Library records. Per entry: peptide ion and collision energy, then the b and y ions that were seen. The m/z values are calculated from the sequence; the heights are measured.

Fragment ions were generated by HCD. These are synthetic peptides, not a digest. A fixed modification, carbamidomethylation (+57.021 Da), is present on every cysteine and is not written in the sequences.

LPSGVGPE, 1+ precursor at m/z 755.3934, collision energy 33
mz 211.1441, abundance 230, annotation b2
mz 245.1132, abundance 790, annotation y2
mz 298.1761, abundance 110, annotation b3
mz 302.1347, abundance 1000, annotation y3
mz 355.1976, abundance 600, annotation b4
mz 401.2031, abundance 100, annotation y4
mz 454.2660, abundance 890, annotation b5
mz 458.2245, abundance 140, annotation y5
mz 511.2875, abundance 440, annotation b6
mz 545.2566, abundance 70, annotation y6
mz 608.3402, abundance 60, annotation b7
mz 642.3093, abundance 680, annotation y7

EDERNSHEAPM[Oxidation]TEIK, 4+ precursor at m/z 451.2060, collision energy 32
mz 147.1128, abundance 347, annotation y1
mz 260.1969, abundance 421, annotation y2
mz 367.6913, abundance 53, annotation y6++
mz 389.2395, abundance 137, annotation y3
mz 434.6808, abundance 221, annotation b7++
mz 490.2871, abundance 295, annotation y4
mz 499.2021, abundance 547, annotation b8++
mz 534.7207, abundance 1000, annotation b9++
mz 536.2606, abundance 21, annotation y9++
mz 583.2471, abundance 53, annotation b10++
mz 637.3225, abundance 53, annotation y5
mz 644.2634, abundance 11, annotation b5
mz 656.7648, abundance 32, annotation b11++
mz 731.2955, abundance 63, annotation b6
mz 734.3753, abundance 32, annotation y6
mz 868.3544, abundance 53, annotation b7
mz 997.3970, abundance 32, annotation b8
mz 1068.4341, abundance 63, annotation b9

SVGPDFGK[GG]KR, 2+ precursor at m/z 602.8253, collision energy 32
mz 175.1190, abundance 50, annotation y1
mz 187.1077, abundance 70, annotation b2
mz 244.1292, abundance 30, annotation b3
mz 303.2139, abundance 20, annotation y2
mz 375.2245, abundance 90, annotation y5++
mz 432.7379, abundance 30, annotation y6++
mz 481.2643, abundance 290, annotation y7++
mz 509.7751, abundance 1000, annotation y8++
mz 545.3518, abundance 20, annotation y3
mz 559.3093, abundance 60, annotation y9++
mz 602.3733, abundance 200, annotation y4
mz 749.4417, abundance 180, annotation y5
mz 864.4686, abundance 100, annotation y6
mz 961.5214, abundance 100, annotation y7
mz 1018.5428, abundance 300, annotation y8

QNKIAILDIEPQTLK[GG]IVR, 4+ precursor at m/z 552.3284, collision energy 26
mz 175.1190, abundance 60, annotation y1
mz 274.1874, abundance 40, annotation y2
mz 334.7081, abundance 60, annotation b6++
mz 371.2037, abundance 20, annotation b3
mz 371.7503, abundance 20, annotation y5++
mz 387.2714, abundance 60, annotation y3
mz 391.2502, abundance 40, annotation b7++
mz 422.2742, abundance 20, annotation y6++
mz 437.5979, abundance 20, annotation y10+++
mz 448.7636, abundance 80, annotation b8++
mz 484.2878, abundance 30, annotation b4
mz 505.3057, abundance 20, annotation b9++
mz 513.6349, abundance 50, annotation y12+++
mz 534.8298, abundance 1000, annotation y8++
mz 555.3250, abundance 120, annotation b5
mz 569.8270, abundance 20, annotation b10++
mz 599.3511, abundance 150, annotation y9++
mz 629.4093, abundance 110, annotation y4
mz 655.8932, abundance 110, annotation y10++
mz 668.4090, abundance 290, annotation b6
mz 713.4066, abundance 460, annotation y11++
mz 769.9487, abundance 170, annotation y12++
mz 826.4907, abundance 30, annotation y13++
mz 843.5411, abundance 80, annotation y6
mz 896.5200, abundance 90, annotation b8
mz 1068.6523, abundance 160, annotation y8

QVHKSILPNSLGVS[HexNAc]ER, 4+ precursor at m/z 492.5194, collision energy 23
mz 175.1190, abundance 278, annotation y1
mz 228.1343, abundance 278, annotation b2
mz 365.1932, abundance 111, annotation b3
mz 403.7478, abundance 555, annotation b7++
mz 452.2742, abundance 111, annotation b8++
mz 509.2956, abundance 111, annotation b9++
mz 552.8116, abundance 1000, annotation b10++
mz 580.3202, abundance 278, annotation b5
mz 594.2729, abundance 111, annotation y3
mz 609.3537, abundance 666, annotation b11++
mz 637.8644, abundance 555, annotation b12++
mz 693.4042, abundance 111, annotation b6
mz 750.3629, abundance 889, annotation y5
mz 806.4883, abundance 944, annotation b7